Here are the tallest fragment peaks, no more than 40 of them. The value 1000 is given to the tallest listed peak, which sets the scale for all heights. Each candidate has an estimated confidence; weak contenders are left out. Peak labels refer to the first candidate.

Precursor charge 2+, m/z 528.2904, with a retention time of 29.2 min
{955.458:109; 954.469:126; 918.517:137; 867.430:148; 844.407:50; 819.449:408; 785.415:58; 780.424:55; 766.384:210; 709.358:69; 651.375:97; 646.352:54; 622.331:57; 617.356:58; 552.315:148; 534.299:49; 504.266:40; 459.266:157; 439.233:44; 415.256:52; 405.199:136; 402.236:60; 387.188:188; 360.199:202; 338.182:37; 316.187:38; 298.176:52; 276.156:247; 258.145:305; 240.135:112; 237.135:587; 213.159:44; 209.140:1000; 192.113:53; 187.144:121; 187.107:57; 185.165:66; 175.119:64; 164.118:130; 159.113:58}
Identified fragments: {"internal LV-CO": 185.165, "a2": 209.140, "internal LV": 213.159, "b2": 237.135, "y2-H2O": 258.145, "y2": 276.156, "internal TTL-H2O": 298.176, "internal TTL": 316.187, "b3": 338.182, "y3-H2O": 387.188, "y3": 405.199, "internal VTTL": 415.256, "b4": 439.233, "y4": 504.266, "b5-H2O": 534.299, "b5": 552.315, "y5": 617.356, "b6": 651.375, "b7": 780.424, "y7": 819.449, "y8": 918.517}
Top hit: HVTTLVEEK
Confidence in the match: 0.99
PTMs: none | Monoisotopic mass: 1054.5659 Da | Intensity explained: 67% | Backbone bonds with an ion: 7 of 8 | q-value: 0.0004
Probably mixed in: VSTGSYVANR (2+), giving y1 175.119, b2 187.107, y3 360.199, y4 459.266, y5 622.331, y7 766.384, y8 867.430, y9 954.469

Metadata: Conditions of this sample: organism: Thalassiosira pseudonana; strain: CCMP1335; material: whole cells; treatment: cobalt added (no zinc); time: log phase; medium: EDTA-buffered trace metal seawater medium. Digestion of the proteins employed trypsin. Spectra were acquired on Q Exactive.